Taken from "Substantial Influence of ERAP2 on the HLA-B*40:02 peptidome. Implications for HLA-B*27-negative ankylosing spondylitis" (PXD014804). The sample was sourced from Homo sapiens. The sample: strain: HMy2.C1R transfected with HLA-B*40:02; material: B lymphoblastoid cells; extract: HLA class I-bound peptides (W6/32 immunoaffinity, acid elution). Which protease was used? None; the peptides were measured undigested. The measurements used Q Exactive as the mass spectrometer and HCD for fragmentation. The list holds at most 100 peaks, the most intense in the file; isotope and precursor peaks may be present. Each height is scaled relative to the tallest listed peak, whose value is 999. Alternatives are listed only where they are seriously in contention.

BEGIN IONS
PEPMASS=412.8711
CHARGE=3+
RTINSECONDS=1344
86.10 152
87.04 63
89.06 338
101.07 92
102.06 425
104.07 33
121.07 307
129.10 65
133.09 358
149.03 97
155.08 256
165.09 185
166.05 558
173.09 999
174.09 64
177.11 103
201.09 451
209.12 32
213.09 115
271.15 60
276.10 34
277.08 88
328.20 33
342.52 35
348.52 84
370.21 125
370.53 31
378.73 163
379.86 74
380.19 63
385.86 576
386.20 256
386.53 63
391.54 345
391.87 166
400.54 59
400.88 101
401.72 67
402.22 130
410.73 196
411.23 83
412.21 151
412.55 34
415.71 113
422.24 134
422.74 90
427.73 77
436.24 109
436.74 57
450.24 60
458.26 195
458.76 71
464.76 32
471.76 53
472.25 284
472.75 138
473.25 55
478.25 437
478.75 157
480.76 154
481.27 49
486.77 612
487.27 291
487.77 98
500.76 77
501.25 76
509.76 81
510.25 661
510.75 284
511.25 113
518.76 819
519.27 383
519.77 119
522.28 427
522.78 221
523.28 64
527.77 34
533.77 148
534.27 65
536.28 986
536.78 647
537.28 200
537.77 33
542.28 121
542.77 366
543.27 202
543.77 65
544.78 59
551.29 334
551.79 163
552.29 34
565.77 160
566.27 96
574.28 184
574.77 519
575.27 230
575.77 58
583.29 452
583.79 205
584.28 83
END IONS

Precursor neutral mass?
Using (m/z − 1.00728) × 3, the mass is 1235.591 Da.

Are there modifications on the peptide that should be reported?
Yes, the following: oxidation on M10.

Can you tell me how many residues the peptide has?
The peptide is 10 residues long.

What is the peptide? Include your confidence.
{"AETDRRTLQM[Oxidation]": "secure, 99%"}

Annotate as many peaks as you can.
86.10 is imm(L/I); 101.07 is imm(Q); 102.06 is imm(E); 166.05 is y1; 173.09 is a2; 174.09 is a2+i; 201.09 is b2; 276.10 is y2-H2O; 277.08 is y2-NH3; 378.73 is y6-CH4SO^2; 391.54 is p-CH4SO^3; 391.87 is p-CH4SO^3+i; 401.72 is y6-H2O^2; 402.22 is y6-NH3^2; 410.73 is y6^2; 411.23 is y6^2+i; 415.71 is b7^2; 472.25 is b8^2; 472.75 is b8^2+i; 473.25 is b8^2+2i; 486.77 is y8-CH4SO^2; 487.27 is y8-CH4SO^2+i; 487.77 is y8-CH4SO^2+2i; 509.76 is y8-H2O^2; 510.25 is y8-NH3^2; 510.75 is y8-NH3^2+i; 511.25 is y8-NH3^2+2i; 518.76 is y8^2; 519.27 is y8^2+i; 519.77 is y8^2+2i; 527.77 is b9-NH3^2; 536.28 is b9^2; 536.78 is b9^2+i; 537.28 is b9^2+2i; 537.77 is b9^2+3i; 551.29 is y9-CH4SO^2; 551.79 is y9-CH4SO^2+i; 552.29 is y9-CH4SO^2+2i; 574.28 is y9-H2O^2; 574.77 is y9-NH3^2; 575.27 is y9-NH3^2+i; 575.77 is y9-NH3^2+2i; 583.29 is y9^2; 583.79 is y9^2+i; 584.28 is y9^2+2i

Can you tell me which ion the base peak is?
Peak at m/z 173.09, assigned a2: the first 2 residues (AE), charge 1+, minus CO.

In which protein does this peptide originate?
NADH dehydrogenase [ubiquinone] 1 alpha subcomplex subunit 13 (NDUFA13, Q9P0J0), residues 77 to 86.

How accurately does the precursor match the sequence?
Calculated m/z 412.8716 implies an error of -1.1 ppm.

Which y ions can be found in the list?
y1, y6, y8 and y9.